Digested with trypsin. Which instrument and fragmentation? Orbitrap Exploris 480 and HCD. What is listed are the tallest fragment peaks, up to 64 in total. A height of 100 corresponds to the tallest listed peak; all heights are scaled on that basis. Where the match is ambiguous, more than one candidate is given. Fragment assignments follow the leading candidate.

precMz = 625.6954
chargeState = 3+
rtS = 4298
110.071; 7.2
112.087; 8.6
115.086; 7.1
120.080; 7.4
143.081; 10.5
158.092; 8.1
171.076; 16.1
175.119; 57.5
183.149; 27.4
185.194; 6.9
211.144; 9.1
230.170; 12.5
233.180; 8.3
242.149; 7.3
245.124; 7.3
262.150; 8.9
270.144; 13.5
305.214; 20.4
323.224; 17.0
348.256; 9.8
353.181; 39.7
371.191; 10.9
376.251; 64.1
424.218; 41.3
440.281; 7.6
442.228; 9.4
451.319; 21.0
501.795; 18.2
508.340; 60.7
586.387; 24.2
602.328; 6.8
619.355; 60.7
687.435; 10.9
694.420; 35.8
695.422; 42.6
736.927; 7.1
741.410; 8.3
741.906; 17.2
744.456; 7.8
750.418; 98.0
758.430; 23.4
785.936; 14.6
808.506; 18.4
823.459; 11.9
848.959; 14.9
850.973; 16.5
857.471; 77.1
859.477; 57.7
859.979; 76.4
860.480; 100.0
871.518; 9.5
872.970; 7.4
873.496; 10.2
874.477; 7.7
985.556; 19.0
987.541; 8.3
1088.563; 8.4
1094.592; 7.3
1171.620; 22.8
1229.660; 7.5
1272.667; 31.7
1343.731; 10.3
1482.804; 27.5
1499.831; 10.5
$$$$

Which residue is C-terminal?
R, that is, arginine.

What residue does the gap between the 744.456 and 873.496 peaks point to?
For a gap of 129.040, the match is glutamate (E), with residue mass 129.043.

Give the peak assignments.
y1 = 175.119, y2 = 262.150, y5 = 619.355, y8++ = 501.795, y13 = 1499.831, y13++ = 750.418, b1 = 376.251, b3 = 586.387, b4 = 687.435, b5 = 744.456, b6 = 873.496, b7 = 987.541, y1-NH3 = 158.092, y2-NH3 = 245.124, y5-NH3 = 602.328, y6-NH3 = 758.430, y7-NH3 = 871.518, y8-NH3 = 985.556, y10-NH3 = 1171.620, y11-NH3 = 1272.667, y13-NH3 = 1482.804, y13-H2O++ = 741.410, y13-NH3++ = 741.906, a1 = 348.256, int(PI-CO) = 183.149, int(PI) = 211.144, imm R-NH3 = 112.087, imm F = 120.080, cleaved tag = 305.214

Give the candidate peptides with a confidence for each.
[+304.2071]-APITGENIRPFISR
Confidence: near certain, 99%
Not ruled out: none in contention

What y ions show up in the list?
y1, y2, y5, y8 and y13.

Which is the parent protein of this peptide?
Collagen alpha-1(IV) chain (COL4A1, P02462), residues 1534 to 1547.

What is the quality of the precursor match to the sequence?
Calculated m/z: 625.6972; error: -2.9 ppm.

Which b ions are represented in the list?
b1, b3, b4, b5, b6 and b7.